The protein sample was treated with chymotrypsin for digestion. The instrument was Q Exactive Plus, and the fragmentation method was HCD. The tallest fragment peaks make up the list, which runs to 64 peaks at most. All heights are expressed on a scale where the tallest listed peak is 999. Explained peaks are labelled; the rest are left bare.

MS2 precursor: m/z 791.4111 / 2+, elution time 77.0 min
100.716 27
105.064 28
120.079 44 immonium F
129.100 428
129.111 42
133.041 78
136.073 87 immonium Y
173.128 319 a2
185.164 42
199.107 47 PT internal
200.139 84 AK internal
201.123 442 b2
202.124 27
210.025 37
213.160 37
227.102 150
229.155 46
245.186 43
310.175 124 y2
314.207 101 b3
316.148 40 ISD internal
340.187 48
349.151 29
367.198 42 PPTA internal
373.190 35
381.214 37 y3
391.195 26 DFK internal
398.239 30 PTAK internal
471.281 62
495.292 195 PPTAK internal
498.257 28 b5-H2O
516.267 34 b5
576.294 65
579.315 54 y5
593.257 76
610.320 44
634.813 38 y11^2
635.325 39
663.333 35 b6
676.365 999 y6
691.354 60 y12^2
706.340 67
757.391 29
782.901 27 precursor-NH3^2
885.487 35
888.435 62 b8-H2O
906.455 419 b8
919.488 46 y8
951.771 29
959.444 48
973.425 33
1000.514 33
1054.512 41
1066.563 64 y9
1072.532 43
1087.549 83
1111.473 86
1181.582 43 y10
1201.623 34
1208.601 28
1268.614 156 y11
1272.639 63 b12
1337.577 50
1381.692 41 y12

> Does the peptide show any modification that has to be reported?
No, there is none to report.

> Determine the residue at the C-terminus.
Tyrosine, i.e. Y.

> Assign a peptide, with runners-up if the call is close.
{"SLISDFKDPPTAKY": 0.99}

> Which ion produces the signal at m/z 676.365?
m/z 676.365: y6, the last 6 residues (PPTAKY), charge 1+.